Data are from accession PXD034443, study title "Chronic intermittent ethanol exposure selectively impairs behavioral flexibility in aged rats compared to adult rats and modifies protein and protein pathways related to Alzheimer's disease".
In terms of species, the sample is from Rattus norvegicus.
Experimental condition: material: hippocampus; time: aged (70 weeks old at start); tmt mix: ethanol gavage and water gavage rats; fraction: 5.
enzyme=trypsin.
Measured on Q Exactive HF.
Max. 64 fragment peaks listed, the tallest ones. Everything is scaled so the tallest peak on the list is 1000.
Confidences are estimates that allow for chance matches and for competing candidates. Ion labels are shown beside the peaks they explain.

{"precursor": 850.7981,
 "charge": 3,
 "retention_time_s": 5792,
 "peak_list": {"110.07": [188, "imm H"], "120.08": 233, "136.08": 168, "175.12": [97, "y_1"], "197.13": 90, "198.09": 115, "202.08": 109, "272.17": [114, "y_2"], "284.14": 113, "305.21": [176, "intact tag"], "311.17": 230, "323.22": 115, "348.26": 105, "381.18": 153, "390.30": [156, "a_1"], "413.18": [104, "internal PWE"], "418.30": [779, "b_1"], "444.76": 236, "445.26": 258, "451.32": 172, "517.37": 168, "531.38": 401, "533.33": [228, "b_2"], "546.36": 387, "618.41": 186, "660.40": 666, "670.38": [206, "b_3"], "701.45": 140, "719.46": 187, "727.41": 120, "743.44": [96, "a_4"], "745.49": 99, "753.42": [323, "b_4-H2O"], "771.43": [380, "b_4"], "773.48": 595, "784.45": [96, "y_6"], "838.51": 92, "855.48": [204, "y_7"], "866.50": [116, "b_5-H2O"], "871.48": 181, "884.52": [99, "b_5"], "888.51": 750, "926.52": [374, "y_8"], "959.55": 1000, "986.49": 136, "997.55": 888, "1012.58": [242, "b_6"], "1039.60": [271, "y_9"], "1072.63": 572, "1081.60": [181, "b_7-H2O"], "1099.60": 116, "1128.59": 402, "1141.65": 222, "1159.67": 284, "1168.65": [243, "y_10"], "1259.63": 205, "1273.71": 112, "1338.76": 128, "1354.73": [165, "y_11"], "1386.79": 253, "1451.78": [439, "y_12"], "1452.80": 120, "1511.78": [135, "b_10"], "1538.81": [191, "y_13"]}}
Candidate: [TMTpro]-LDHTLQSPWEIAAQWVVPR
Confidence: near certain, 99%
Modifications: a TMTpro tag on the N-terminus | Calculated monoisotopic mass: 2549.3715 Da | Matched intensity: 35% | Taxon: Rattus norvegicus | Neutral mass: 2549.372 Da